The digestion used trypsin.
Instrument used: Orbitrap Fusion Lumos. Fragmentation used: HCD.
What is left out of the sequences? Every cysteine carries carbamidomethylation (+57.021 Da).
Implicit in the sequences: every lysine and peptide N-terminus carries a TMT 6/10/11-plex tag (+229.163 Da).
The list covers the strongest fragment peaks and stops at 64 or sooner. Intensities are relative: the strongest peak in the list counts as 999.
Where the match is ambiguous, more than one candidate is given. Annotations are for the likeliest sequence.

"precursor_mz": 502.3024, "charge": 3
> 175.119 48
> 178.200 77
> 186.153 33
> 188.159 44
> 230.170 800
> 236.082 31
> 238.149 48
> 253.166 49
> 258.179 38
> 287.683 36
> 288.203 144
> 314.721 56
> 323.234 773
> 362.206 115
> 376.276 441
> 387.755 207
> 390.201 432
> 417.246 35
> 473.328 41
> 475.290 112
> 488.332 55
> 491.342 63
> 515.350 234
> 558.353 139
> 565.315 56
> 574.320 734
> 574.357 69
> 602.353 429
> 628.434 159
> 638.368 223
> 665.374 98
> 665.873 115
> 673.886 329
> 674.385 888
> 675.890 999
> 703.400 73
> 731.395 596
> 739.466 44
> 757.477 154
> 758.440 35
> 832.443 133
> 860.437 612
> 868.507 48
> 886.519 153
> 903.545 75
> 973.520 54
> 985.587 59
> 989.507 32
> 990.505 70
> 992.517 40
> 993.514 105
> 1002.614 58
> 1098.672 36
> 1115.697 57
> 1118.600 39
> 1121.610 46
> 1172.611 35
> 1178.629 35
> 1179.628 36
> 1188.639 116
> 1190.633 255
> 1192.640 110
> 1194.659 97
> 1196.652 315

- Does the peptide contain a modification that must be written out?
  No modifications to list.

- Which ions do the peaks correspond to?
  376.276 y1 +K; 323.234 y3++ +LR; 387.755 y4++ +E; 903.545 y5 +E; 1002.614 y6 +V; 1115.697 y7 +L; 558.353 y7++; 390.201 b1 +C; 602.353 b3 +LV; 731.395 b4 +E; 860.437 b5 +E; 973.520 b6 +L; 565.315 b7++ +R; 515.350 y2-NH3; 258.179 y2-NH3++; 628.434 y3-NH3; 314.721 y3-NH3++; 757.477 y4-NH3; 886.519 y5-NH3; 985.587 y6-NH3; 1098.672 y7-NH3; 362.206 a1; 475.290 a2; 574.357 a3; 703.400 a4; 832.443 a5; 230.170 cleaved tag

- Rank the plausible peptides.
  CLVEELRK
P(correct): 99%